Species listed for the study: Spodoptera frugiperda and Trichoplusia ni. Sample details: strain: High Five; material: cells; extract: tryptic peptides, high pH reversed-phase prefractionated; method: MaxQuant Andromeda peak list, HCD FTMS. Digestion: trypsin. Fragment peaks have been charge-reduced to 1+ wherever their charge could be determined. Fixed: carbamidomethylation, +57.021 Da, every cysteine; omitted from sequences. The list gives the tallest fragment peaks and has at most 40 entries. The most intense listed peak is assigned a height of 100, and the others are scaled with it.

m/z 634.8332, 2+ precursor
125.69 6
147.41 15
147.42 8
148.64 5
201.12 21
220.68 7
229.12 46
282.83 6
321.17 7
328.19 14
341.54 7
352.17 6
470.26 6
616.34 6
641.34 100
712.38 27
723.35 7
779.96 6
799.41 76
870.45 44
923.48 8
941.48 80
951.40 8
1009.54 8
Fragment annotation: 641.34 (y7), 321.17 (y7++), 712.38 (y8 +A), 799.41 (y9 +S), 870.45 (y10 +A), 941.48 (y11 +A), 229.12 (b2 +DL), 328.19 (b3 +V), 470.26 (b5 +AA), 923.48 (y11-H2O), 201.12 (a2)
Candidate sequences:
1. DLVAASAPAGPSGR (prob. 0.90)
Theoretical neutral mass: 1267.6521 Da; Mass error: -0.2 ppm; Bonds covered: 6 of 13; Protein match: ADAM10 endopeptidase (LOC113500625, A0A7E5W9F3); Position in protein: 870-883; Taxon: Trichoplusia ni; Observed mass: 1267.652 Da